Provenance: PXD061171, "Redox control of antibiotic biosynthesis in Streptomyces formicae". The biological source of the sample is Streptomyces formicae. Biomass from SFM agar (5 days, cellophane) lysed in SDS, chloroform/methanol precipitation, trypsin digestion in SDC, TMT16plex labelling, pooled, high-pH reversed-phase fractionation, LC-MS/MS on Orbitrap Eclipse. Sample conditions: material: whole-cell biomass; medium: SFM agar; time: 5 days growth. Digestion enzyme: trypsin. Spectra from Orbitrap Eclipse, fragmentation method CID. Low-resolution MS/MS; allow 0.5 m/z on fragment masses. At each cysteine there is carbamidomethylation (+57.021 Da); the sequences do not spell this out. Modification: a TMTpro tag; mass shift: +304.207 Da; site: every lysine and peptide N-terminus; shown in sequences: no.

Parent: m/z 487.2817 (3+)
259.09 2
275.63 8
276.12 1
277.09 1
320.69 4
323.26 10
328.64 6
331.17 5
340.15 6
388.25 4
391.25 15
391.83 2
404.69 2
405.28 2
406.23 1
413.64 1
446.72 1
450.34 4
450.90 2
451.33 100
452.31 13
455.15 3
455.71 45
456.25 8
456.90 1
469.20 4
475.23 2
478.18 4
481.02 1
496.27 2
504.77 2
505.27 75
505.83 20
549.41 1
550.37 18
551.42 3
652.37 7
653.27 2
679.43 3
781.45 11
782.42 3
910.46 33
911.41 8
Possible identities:
#1 AEFEEVK (prob. 99%)
PTMs: only the fixed ones
Monoisotopic mass: 1458.8215 Da
Error: +1.2 ppm
Bonds covered: 5 of 6
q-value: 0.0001
Protein's organism: Streptomyces formicae
Fragment matches:
- y1, 451.33
- b2 or b6²⁺, 505.27
- b5²⁺, 455.71
- b5, 910.46
- y2, 550.37
- b4²⁺, 391.25
- y1 M+1, 452.31
- b4, 781.45
- y2²⁺, 275.63
- b5 M+1, 911.41
- b3, 652.37
- y3²⁺, 340.15
- y5²⁺, 478.18
- y2 M+1, 551.42
- y3, 679.43
- b4 M+1, 782.42
- b3 M+1, 653.27